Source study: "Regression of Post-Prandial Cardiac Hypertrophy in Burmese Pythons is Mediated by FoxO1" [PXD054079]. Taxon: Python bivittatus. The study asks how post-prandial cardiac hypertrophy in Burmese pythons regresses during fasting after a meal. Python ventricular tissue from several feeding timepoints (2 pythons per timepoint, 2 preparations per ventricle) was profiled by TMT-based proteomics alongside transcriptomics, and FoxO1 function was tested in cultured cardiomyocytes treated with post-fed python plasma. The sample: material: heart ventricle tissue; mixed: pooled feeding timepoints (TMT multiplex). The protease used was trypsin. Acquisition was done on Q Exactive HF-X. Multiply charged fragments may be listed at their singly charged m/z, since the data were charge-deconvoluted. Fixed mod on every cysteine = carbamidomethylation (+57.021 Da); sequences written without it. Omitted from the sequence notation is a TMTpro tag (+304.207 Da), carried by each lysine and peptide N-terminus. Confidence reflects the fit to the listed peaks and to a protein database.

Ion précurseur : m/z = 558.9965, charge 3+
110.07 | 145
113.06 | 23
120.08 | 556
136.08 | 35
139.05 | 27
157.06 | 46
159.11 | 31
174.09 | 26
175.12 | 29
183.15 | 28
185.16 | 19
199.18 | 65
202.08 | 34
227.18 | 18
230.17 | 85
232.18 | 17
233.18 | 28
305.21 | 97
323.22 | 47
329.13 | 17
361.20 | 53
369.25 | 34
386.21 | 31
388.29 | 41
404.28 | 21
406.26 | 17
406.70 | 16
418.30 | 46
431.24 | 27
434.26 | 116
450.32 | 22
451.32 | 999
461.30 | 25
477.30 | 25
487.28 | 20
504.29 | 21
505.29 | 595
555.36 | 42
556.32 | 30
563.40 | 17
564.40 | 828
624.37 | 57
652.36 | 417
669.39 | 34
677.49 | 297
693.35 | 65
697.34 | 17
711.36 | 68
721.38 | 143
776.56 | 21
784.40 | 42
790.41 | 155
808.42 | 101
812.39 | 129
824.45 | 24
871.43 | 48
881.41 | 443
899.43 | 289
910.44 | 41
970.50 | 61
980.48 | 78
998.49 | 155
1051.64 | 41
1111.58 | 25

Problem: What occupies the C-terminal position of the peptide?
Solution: K, that is, lysine.

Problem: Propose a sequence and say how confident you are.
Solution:
- EAFCSVIIK (confidence 99%)

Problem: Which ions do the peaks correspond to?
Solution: y1 = 451.32; y2 = 564.40; y3 = 677.49; y4 = 776.56; b1 = 434.26; b2 = 505.29; b3 = 652.36; b4 = 812.39; b5 = 899.43; b6 = 998.49; b7 = 1111.58; b2-18 = 487.28; b5-18 = 881.41; b6-18 = 980.48; a1 = 406.26; a2 = 477.30; a3 = 624.37; a4 = 784.40; a5 = 871.43; a6 = 970.50; internal II-28 = 199.18; internal II = 227.18; F immonium = 120.08; whole tag = 305.21

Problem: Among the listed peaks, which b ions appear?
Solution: b1, b2, b3, b4, b5, b6 and b7.

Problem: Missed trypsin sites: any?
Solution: Zero missed sites.